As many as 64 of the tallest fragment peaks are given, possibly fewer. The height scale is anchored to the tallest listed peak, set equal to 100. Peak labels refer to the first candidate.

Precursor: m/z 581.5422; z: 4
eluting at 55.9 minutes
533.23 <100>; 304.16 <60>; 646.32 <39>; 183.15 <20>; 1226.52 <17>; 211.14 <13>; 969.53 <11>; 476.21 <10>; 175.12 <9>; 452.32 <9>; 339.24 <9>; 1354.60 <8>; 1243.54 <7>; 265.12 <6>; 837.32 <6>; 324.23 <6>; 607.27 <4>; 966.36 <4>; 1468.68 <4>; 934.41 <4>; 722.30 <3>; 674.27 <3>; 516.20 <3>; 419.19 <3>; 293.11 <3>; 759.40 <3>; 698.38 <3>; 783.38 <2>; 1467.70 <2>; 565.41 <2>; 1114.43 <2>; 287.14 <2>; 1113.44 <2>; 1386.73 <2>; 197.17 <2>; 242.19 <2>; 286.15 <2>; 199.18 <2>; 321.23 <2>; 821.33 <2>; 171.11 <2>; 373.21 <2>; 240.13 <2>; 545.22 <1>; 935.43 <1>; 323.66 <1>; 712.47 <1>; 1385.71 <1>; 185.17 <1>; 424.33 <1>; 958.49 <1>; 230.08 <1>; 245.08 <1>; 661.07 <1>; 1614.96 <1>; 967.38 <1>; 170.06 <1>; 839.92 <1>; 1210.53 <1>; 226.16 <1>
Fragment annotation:
y1 +R	175.12
y2 +E	304.16
y3 +D	419.19
y4 +G	476.21
y5 +G	533.23
y6 +I	646.32
y6++	323.66
y7 +I	759.40
y9 +PI	969.53
b2 +YE	293.11
b5 +KGE	607.27
b6 +N(deam)	722.30
b7 +D	837.32
b8 +E	966.36
b9 +F	1113.44
b10 +L	1226.52
b11 +K	1354.60
y2-H2O	286.15
y2-NH3	287.14
y5-NH3	516.20
a2	265.12
int IG	171.11
int PI-CO	183.15
int PI	211.14
int KP	226.16
int GGD	230.08
int LK	242.19
int EN(deam)	245.08
int PII	324.23
int LKP	339.24
int LKPI	452.32
Interpretation: YEKGEN(deam)DEFLKPIIIGGDER - almost certain
Chemical formula: C103H159N25O36
Precursor mass error: +0.7 ppm
Share of listed intensity explained: 87%
Backbone bonds with an ion: 15 of 19
Neutral mass: 2322.140 Da
Stretches of unproven order: Y1-E2, K3-E5, P12-I13

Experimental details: Source organism: Sordaria macrospora. Sample details: strain: R19027 (wild type); genotype: wild type; genome: PRJNA391581; material: mycelium; time: 7 days; medium: BMM liquid medium; method: trypsin digestion, pH 8. Enzymatic digestion was performed using trypsin.